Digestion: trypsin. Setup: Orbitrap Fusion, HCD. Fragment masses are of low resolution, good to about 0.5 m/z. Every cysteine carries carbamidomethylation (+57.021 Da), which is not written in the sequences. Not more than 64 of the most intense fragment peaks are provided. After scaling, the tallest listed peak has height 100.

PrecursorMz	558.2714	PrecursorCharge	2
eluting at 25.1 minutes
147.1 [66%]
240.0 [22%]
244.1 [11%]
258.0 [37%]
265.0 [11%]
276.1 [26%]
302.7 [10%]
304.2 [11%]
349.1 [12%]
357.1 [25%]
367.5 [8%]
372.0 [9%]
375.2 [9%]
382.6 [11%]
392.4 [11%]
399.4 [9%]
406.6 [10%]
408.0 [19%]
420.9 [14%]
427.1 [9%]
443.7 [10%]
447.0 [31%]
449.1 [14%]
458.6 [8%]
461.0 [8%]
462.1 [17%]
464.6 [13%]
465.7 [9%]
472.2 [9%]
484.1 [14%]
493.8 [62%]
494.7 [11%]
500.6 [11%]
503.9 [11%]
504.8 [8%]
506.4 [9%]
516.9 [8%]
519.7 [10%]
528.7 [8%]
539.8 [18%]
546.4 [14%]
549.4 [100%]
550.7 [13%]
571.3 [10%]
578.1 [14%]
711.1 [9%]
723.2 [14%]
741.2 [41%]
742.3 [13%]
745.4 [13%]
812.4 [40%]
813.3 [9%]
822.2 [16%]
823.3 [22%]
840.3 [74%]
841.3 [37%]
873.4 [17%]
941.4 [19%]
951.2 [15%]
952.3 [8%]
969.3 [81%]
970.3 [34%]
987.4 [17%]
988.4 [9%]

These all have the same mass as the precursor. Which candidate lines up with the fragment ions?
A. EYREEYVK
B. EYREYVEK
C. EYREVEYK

B fits best. Matching b and y ions: 6 for A, 11 for B and 6 for C.

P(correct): 99%
Ion assignments:
549.4 prec-H2O++
969.3 b(7)
840.3 b(6)
147.1 y(1)
493.8 y(7)++
741.2 b(5)
841.3 b(6) 13C
970.3 b(7) 13C
276.1 y(2)
823.3 y(6) or b(6)-NH3
822.2 b(6)-H2O
723.2 b(5)-H2O
449.1 b(3)
578.1 b(4)
742.3 b(5) 13C
265.0 a(2)
375.2 y(3)